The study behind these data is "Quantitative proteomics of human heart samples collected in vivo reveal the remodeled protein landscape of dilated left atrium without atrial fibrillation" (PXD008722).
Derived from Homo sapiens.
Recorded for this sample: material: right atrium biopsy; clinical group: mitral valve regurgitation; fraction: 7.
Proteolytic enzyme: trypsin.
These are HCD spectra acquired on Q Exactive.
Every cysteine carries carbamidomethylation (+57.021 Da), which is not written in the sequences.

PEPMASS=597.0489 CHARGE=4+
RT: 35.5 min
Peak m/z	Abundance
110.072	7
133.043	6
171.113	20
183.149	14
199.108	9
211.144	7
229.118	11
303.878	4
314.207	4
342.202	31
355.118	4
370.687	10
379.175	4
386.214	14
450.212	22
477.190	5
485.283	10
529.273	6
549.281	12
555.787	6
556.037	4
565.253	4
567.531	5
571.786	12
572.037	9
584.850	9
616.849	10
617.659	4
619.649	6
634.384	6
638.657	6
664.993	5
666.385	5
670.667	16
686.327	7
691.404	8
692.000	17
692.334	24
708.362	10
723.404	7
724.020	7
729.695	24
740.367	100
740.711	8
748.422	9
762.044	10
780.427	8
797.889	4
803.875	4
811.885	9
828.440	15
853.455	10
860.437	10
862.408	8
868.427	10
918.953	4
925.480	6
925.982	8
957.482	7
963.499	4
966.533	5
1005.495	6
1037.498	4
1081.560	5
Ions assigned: 379.175 y3, 450.212 y4, 549.281 y5, 963.499 y9, 616.849 y11^2+, 666.385 y12^2+, 723.404 y13^2+, 780.427 y14^2+, 860.437 y15^2+, 619.649 y16^3+, 957.482 y17^2+, 638.657 y17^3+, 1037.498 y18^2+, 692.000 y18^3+, 729.695 y19^3+, 762.044 y20^3+, 571.786 y20^4+, 199.108 b2, 862.408 b15^2+, 918.953 b16^2+, 386.214 y4-CH4SO, 485.283 y5-CH4SO, 584.850 y11-CH4SO^2+, 634.384 y12-CH4SO^2+, 691.404 y13-CH4SO^2+, 748.422 y14-CH4SO^2+, 828.440 y15-CH4SO^2+, 925.480 y17-CH4SO^2+, 1005.495 y18-CH4SO^2+, 171.113 a2, 355.118 internal-CGH, 565.253 internal-PLCGH, 110.072 Imm-H, 133.043 Imm-C(cam), 572.037 y20^4+ M+1, 692.334 y18^3+ M+1, 925.982 y17-CH4SO^2+ M+1
Hits: {"TPLCGHCNNVIRGPFLVAM(ox)GR": "99%"}
Chemical formula: C101H165N33O28S3
Precursor mass error: +0.0 ppm
Order not shown by the fragments: I11-R12, G13-F15, M19-R21
Probable second peptide in the scan: IDIIPNPQER/2 at m/z 597.83, with 229.118 b2, 342.202 b3, 529.273 y4, 740.367 y6, 853.455 y7, 966.533 y8, 1081.560 y9